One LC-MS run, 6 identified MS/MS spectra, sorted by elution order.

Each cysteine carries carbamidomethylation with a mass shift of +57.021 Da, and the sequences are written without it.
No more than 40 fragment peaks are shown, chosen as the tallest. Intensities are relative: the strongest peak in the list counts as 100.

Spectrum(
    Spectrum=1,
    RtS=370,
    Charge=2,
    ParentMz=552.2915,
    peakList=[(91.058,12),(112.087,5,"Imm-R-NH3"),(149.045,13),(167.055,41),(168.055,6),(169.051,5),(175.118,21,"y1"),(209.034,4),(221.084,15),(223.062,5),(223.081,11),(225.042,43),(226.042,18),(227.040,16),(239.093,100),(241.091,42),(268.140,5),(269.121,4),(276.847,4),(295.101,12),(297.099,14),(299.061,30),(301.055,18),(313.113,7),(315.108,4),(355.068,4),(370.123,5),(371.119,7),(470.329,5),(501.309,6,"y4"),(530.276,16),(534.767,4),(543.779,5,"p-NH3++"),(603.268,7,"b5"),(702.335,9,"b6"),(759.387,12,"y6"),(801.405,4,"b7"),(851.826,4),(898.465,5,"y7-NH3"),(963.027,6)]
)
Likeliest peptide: TSREEVVQR
Estimated confidence: 0.90
Elemental formula: C44H78N16O17; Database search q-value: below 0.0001

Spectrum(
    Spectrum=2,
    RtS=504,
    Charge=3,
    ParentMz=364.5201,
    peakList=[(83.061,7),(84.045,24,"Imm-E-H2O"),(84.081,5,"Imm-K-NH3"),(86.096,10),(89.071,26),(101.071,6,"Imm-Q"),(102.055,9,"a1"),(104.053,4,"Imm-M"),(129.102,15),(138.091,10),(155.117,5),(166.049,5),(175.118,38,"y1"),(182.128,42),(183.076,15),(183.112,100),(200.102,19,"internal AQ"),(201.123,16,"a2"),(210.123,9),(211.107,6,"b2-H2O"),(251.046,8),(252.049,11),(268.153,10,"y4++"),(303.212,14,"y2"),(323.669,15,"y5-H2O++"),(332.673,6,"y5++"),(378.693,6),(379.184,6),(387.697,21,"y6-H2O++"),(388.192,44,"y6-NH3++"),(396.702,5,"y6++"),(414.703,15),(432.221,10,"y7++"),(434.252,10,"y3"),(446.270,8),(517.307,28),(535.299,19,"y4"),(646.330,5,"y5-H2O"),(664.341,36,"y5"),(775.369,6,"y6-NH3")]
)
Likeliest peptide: EVAQETMKR
Estimated confidence: 0.99
Elemental formula: C44H78N14O16S; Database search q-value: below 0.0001

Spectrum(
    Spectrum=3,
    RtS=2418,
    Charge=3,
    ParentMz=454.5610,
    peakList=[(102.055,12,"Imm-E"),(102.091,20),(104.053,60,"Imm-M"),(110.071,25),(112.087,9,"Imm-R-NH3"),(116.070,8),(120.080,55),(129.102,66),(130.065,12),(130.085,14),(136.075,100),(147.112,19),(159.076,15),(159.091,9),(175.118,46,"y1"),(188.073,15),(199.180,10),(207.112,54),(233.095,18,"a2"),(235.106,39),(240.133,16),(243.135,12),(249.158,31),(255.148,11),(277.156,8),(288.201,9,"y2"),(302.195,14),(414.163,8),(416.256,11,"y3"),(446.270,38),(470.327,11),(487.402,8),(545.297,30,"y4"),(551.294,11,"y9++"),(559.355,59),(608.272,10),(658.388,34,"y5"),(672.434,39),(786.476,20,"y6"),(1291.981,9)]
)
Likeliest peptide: MEDAEKLEQLR
Estimated confidence: 0.99
Elemental formula: C56H96N16O21S; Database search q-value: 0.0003

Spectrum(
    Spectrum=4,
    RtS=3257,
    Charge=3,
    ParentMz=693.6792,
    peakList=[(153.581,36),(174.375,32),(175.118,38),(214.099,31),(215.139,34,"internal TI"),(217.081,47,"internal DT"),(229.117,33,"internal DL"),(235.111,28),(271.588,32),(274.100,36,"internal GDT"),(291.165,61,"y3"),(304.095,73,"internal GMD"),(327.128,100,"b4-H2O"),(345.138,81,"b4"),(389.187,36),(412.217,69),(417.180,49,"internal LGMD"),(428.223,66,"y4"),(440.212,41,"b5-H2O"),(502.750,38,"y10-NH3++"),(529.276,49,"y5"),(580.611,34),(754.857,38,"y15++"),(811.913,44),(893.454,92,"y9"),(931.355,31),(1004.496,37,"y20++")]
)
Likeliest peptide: AGDTILGMDLAQGGHLTHGSK
Estimated confidence: 0.90
Elemental formula: C87H143N27O30S; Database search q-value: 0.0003

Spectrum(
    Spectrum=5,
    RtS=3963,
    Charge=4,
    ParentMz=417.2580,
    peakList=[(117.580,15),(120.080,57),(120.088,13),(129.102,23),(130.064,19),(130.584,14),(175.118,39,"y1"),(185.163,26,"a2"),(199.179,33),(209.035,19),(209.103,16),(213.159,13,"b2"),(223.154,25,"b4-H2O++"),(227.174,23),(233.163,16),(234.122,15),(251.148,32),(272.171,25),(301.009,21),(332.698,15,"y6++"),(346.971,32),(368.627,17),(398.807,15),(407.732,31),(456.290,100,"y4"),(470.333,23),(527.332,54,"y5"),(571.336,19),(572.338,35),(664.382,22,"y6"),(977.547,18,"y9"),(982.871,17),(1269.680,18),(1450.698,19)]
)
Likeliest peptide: VLIHLLLAEHAPALR
Estimated confidence: 0.90
Elemental formula: C78H132N22O18; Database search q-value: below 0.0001

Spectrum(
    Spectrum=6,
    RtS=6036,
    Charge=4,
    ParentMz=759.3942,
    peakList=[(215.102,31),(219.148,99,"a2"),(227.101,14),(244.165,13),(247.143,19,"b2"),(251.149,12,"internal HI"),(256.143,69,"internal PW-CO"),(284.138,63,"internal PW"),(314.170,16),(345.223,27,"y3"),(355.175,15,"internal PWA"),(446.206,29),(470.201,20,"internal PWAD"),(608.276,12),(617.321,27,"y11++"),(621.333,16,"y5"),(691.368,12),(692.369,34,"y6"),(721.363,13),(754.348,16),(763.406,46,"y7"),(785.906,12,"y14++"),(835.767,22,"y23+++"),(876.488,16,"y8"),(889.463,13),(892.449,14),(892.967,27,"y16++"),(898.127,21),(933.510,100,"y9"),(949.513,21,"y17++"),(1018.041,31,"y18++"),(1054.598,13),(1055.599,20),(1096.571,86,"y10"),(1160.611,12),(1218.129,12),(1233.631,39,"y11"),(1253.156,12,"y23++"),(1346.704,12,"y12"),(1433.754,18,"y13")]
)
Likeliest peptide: FVPWADANVHILTHSLHYGLAAFEGIR
Estimated confidence: 0.99
Elemental formula: C143H208N38O36; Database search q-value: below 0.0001

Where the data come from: The sample derives from Nitrospira moscoviensis. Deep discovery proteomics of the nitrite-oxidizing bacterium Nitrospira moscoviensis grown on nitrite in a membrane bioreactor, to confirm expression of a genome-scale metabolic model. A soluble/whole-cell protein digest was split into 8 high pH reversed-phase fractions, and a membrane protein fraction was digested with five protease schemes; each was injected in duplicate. Experimental condition: run type: fraction series; strain: M-1; genome: NZ_CP011801.1; material: cells; medium: NOB mineral salts medium with nitrite; setting: membrane bioreactor, steady state; extract: soluble protein fraction, high pH reversed-phase fractionated; fraction: high pH fraction 8. The proteins underwent trypsin digestion. The mass spectrometer was Q Exactive.